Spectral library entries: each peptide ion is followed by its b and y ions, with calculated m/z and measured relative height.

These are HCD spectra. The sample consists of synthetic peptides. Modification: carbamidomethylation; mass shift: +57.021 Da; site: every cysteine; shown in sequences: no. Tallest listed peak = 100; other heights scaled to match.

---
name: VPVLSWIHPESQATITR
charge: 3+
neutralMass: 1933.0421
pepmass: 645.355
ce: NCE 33
productMz: [175.12, 197.13, 296.20, 501.76, 515.30, 561.34, 570.29, 687.36, 689.39, 719.88, 763.39, 776.43, 819.93, 869.47, 905.47, 917.99, 1002.52, 1139.58, 1252.66]
intensity: [39, 49, 7, 12, 4, 5, 20, 8, 5, 9, 19, 12, 39, 13, 6, 8, 100, 31, 8]
ion: ["y1", "b2", "b3", "y9^2", "b9^2", "y5", "y10^2", "b12^2", "y6", "y12^2", "y13^2", "y7", "y14^2", "y15^2", "y8", "y16^2", "y9", "y10", "y11"]

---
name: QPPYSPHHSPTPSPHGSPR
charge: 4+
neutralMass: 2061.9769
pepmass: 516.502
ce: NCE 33
productMz: [175.12, 226.12, 272.17, 277.15, 325.67, 359.20, 369.19, 416.23, 417.71, 419.54, 465.23, 497.58, 516.76, 526.59, 553.28, 560.28, 580.94, 613.30, 628.81, 650.34, 697.34, 737.37, 745.87, 789.38, 834.42, 870.91, 919.44, 935.47, 1032.52, 1119.55, 1256.61]
intensity: [9, 6, 7, 43, 100, 11, 9, 86, 76, 20, 41, 42, 41, 21, 59, 39, 14, 78, 29, 88, 11, 38, 12, 62, 91, 13, 18, 10, 63, 23, 6]
ion: ["y1", "b2", "y2", "y5^2", "y6^2", "y3", "y7^2", "y4", "y8^2", "y12^3", "y13^3", "y14^3", "y10^2", "y15^3", "y5", "y11^2", "y16^3", "y17^3", "y12^2", "y6", "y13^2", "y7", "y14^2", "y15^2", "y8", "y16^2", "y17^2", "y9", "y10", "y11", "y12"]

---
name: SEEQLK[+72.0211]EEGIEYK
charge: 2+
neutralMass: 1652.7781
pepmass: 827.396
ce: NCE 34
productMz: [147.11, 217.08, 310.18, 346.12, 439.22, 474.18, 552.30, 587.27, 609.32, 738.37, 787.38, 867.41, 1067.53, 1180.61, 1437.71]
intensity: [39, 95, 74, 30, 43, 26, 9, 14, 51, 48, 9, 79, 100, 61, 13]
ion: ["y1", "b2", "y2", "b3", "y3", "b4", "y4", "b5", "y5", "y6", "b6", "y7", "y8", "y9", "y11"]